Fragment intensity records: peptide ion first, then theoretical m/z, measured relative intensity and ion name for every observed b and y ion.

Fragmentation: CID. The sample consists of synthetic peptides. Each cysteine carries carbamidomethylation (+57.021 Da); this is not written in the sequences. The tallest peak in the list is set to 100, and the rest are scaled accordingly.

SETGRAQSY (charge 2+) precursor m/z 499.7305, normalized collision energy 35
182.081 / 41 "y1"
217.082 / 54 "b2"
269.113 / 81 "y2"
318.130 / 15 "b3"
365.678 / 5 "b7^2"
375.151 / 1 "b4"
391.693 / 55 "y7^2"
397.172 / 6 "y3"
409.194 / 48 "b8^2"
456.215 / 9 "y8^2"
468.209 / 92 "y4"
531.252 / 18 "b5"
602.289 / 15 "b6"
624.310 / 4 "y5"
681.331 / 24 "y6"
730.348 / 81 "b7"
782.379 / 100 "y7"
817.380 / 34 "b8"

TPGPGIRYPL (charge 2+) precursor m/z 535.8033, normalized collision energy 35
199.108 / 10 "b2"
229.155 / 16 "y2"
256.129 / 6 "b3"
331.205 / 2 "y5^2"
340.198 / 1 "b7^2"
353.182 / 1 "b4"
359.716 / 2 "y6^2"
392.218 / 11 "y3"
408.242 / 35 "y7^2"
410.203 / 1 "b5"
421.730 / 3 "b8^2"
436.753 / 100 "y8^2"
470.256 / 23 "b9^2"
485.279 / 88 "y9^2"
523.287 / 3 "b6"
548.319 / 23 "y4"
661.403 / 6 "y5"
679.389 / 5 "b7"
718.425 / 22 "y6"
815.477 / 21 "y7"
842.452 / 11 "b8"
872.499 / 41 "y8"
939.505 / 2 "b9"
969.552 / 1 "y9"

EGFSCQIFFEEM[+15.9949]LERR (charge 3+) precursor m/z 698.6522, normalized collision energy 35
287.177 / 1 "y4^2"
331.220 / 3 "y2"
334.140 / 1 "b3"
421.172 / 2 "b4"
425.216 / 3 "y6^2"
460.263 / 1 "y3"
563.271 / 20 "y8^2"
573.347 / 4 "y4"
636.806 / 84 "y9^2"
693.348 / 3 "y10^2"
709.261 / 2 "b6"
720.382 / 4 "y5"
757.377 / 95 "y11^2"
822.345 / 10 "b7"
837.392 / 100 "y12^2"
849.425 / 8 "y6"
880.908 / 78 "y13^2"
960.419 / 4 "b15^2"
969.413 / 3 "b8"
978.467 / 1 "y7"
982.953 / 8 "y15^2"
1116.482 / 2 "b9"
1245.525 / 1 "b10"
1763.729 / 1 "b14"

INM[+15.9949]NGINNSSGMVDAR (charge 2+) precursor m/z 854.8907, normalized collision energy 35
246.156 / 15 "y2"
361.183 / 32 "y3"
375.170 / 6 "b3"
411.692 / 2 "y8^2"
460.251 / 29 "y4"
489.213 / 9 "b4"
525.735 / 1 "y10^2"
546.234 / 9 "b5"
582.277 / 4 "y11^2"
591.292 / 15 "y5"
648.313 / 38 "y6"
659.318 / 20 "b6"
667.810 / 2 "y13^2"
735.345 / 47 "y7"
741.327 / 43 "y14^2"
773.361 / 23 "b7"
798.349 / 25 "y15^2"
822.377 / 100 "y8"
887.404 / 10 "b8"
936.420 / 43 "y9"
974.436 / 5 "b9"
1050.463 / 100 "y10"
1061.468 / 7 "b10"
1118.490 / 5 "b11"
1163.547 / 14 "y11"
1220.569 / 30 "y12"
1249.530 / 14 "b12"
1334.612 / 23 "y13"
1348.598 / 14 "b13"
1463.625 / 28 "b14"
1481.647 / 2 "y14"
1534.662 / 9 "b15"